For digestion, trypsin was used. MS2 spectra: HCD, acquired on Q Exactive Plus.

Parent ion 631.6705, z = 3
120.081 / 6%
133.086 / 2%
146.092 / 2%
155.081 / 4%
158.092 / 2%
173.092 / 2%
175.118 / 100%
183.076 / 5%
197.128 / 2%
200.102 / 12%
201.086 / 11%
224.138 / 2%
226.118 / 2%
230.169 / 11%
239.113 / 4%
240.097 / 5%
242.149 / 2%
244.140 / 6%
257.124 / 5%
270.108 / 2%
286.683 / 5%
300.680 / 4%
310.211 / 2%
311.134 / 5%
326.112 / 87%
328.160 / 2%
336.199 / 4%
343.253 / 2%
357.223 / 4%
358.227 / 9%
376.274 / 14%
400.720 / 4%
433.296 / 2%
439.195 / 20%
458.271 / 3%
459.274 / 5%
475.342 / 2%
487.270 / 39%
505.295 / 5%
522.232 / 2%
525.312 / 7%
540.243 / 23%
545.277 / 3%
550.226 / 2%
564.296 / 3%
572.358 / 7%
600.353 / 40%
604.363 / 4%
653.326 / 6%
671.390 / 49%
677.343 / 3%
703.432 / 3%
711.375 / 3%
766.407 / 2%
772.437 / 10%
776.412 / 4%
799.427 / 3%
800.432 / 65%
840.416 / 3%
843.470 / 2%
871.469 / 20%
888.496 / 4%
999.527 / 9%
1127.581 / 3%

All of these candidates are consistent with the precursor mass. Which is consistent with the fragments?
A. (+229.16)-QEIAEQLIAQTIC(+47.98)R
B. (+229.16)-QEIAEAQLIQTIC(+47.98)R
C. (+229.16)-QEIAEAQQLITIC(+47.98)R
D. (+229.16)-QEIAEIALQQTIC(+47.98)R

Candidate C, (+229.16)-QEIAEAQQLITIC(+47.98)R. The number of matched b and y ions is 9 for A, 11 for B, 14 for C and 9 for D.

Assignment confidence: 0.90
What each peak is:
- y1-NH3, 158.092
- AE-CO internal, 173.092
- y1, 175.118
- AE-H2O internal, 183.076
- AQ internal, 200.102
- AE internal, 201.086
- tag ion, 230.169
- QL internal, 242.149
- QQ internal, 257.124
- y2, 326.112
- AQQ internal, 328.160
- b1, 358.227
- y3, 439.195
- a2, 459.274
- b2, 487.270
- y4-H2O, 522.232
- y4, 540.243
- a3, 572.358
- b3, 600.353
- y5, 653.326
- b4, 671.390
- y6, 766.407
- a5, 772.437
- b5, 800.432
- a6, 843.470
- b6, 871.469
- b7, 999.527
- b8, 1127.581